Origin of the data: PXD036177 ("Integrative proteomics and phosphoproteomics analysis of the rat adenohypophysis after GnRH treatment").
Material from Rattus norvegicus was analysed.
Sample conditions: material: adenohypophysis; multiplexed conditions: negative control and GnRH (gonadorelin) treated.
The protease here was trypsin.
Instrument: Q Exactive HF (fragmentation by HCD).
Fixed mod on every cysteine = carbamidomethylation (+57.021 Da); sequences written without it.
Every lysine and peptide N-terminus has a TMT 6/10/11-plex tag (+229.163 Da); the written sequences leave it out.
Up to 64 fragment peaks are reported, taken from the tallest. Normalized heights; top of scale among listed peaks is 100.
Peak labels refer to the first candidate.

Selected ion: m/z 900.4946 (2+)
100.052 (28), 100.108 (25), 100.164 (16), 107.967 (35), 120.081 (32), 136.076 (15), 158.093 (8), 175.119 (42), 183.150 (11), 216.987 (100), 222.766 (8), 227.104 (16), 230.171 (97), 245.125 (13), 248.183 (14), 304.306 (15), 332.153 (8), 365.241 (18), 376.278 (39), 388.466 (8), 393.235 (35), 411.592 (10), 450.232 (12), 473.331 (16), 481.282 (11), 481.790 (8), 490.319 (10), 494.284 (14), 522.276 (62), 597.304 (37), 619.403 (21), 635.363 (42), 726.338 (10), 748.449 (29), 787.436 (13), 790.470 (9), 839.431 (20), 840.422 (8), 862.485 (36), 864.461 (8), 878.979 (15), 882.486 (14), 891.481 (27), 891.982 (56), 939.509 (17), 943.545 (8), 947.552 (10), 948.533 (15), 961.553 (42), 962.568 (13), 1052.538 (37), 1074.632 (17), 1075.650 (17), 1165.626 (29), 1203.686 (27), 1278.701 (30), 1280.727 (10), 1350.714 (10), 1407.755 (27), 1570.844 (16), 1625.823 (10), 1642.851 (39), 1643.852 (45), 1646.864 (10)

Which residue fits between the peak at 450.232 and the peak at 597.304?
Measured gap 147.072 versus residue mass 147.068: a match to phenylalanine (F).

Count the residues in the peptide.
13 residues in total.

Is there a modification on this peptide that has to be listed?
No reportable modification.

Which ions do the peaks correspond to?
175.119 y1+ | 450.232 y4+ | 597.304 y5+ | 726.338 y6+ | 839.431 y7+ | 1052.538 y9+ | 1165.626 y10+ | 1278.701 y11+ | 1407.755 y12+ | 393.235 b1+ | 522.276 b2+ | 635.363 b3+ | 748.449 b4+ | 862.485 b5+ | 961.553 b6+ | 1074.632 b7+ | 1203.686 b8+ | 158.093 y1-NH3+ | 245.125 y2-NH3+ | 332.153 y3-NH3+ | 943.545 b6-H2O+ | 365.241 a1+ | 494.284 a2+ | 891.481 precursor-H2O++ | 891.982 precursor-NH3++ | 120.081 imm. F | 136.076 imm. Y | 230.171 intact tag

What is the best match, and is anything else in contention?
YELLNVLEFTSSR (prob. 0.99)

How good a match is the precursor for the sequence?
Computed m/z 900.4907, giving +4.4 ppm error.

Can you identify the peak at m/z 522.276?
The ion b2+ gives the peak at m/z 522.276; it corresponds to the first 2 residues (YE), charge 1+.

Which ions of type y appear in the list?
y1, y4, y5, y6, y7, y9, y10, y11 and y12.

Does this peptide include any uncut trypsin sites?
The peptide contains none.